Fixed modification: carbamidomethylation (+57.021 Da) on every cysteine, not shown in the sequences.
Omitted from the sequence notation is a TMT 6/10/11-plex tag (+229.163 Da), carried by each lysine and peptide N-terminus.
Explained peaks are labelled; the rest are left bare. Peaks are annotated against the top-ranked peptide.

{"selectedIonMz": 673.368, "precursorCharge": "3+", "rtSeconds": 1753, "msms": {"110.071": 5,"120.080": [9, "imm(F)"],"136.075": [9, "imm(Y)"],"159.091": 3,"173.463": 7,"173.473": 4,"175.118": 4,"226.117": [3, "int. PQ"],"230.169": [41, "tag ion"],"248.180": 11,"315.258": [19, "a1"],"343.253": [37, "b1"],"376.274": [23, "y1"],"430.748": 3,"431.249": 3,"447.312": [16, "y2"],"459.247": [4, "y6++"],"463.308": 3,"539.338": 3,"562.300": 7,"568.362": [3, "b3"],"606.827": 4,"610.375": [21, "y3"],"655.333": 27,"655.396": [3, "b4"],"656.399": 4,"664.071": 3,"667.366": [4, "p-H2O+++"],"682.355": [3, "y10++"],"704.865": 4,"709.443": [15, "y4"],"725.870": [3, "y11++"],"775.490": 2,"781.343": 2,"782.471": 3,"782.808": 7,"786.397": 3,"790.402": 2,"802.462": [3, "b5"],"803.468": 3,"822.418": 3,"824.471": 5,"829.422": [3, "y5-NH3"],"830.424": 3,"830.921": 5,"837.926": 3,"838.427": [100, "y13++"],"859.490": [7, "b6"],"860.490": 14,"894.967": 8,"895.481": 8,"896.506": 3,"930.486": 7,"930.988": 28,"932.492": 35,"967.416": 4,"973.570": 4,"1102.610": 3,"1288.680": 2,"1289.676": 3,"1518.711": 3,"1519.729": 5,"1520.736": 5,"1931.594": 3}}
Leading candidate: IPQSFGIEADVYAK and a sodium ion in place of a proton (+21.982 Da), position not fixed by the fragments
Certainty: fairly confident
Species: Chaetomium thermophilum | Observed mass: 2017.082 Da

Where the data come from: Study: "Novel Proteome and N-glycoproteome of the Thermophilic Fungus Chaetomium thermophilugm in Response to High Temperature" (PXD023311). The sample derives from Thermochaetoides thermophila. Experimental condition: strain: CGMCC 3.17990; material: mycelium; medium: CCM medium; time: 3 days growth; temperature: 30, 50 and 55 °C mixed in one TMT set; fraction: 7. Enzymatic digestion was performed using trypsin. Instrument and fragmentation method: Q Exactive Plus, HCD.